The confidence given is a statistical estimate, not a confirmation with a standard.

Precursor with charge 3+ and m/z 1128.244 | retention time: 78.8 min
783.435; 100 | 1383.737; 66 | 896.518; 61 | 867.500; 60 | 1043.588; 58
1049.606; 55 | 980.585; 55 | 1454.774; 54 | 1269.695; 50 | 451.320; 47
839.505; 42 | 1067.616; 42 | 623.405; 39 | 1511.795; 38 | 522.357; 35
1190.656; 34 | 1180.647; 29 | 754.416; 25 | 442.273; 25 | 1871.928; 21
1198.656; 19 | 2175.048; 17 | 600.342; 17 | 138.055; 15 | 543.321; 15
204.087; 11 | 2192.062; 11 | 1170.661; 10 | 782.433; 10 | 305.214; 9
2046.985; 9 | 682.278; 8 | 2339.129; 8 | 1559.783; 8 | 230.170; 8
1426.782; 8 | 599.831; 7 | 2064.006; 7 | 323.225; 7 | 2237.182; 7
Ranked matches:
* [+304.2071]-HTGPGILSMANAGPNTN[-17.0265]GSQFFIC[+57.0215]TAK[+304.2071] [35%]
* [+304.2071]-HTGPGILSMANAGPNTNGSQ[-17.0265]FFIC[+57.0215]TAK[+304.2071] [20%]
* [+304.2071]-HTGPGILSMANAGPN[-17.0265]TNGSQFFIC[+57.0215]TAK[+304.2071] [15%]
The fragments leave the site open.
Peak identities (best match):
- 305.21: tag ion
- 442.27: b1
- 451.32: y1
- 522.36: y2
- 543.32: b2
- 599.83: b9²⁺
- 600.34: b3
- 623.41: y3
- 754.42: b5
- 783.44: y4
- 839.51: a6
- 867.50: b6
- 896.52: y5
- 980.59: b7
- 1043.59: y6
- 1049.61: b8-H2O
- 1067.62: b8
- 1170.66: a9
- 1180.65: b9-H2O
- 1190.66: y7
- 1198.66: b9
- 1269.70: b10
- 1383.74: b11
- 1426.78: a12
- 1454.77: b12
- 1511.80: b13
- 1559.78: y11
- 1871.93: y14
- 2046.99: b19-H2O
- 2175.05: b20-H2O

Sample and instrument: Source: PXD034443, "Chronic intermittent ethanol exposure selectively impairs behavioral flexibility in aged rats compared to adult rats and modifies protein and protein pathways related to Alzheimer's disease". The sample was taken from Rattus norvegicus. The peptides come from proteins digested with trypsin. Recorded on Q Exactive HF.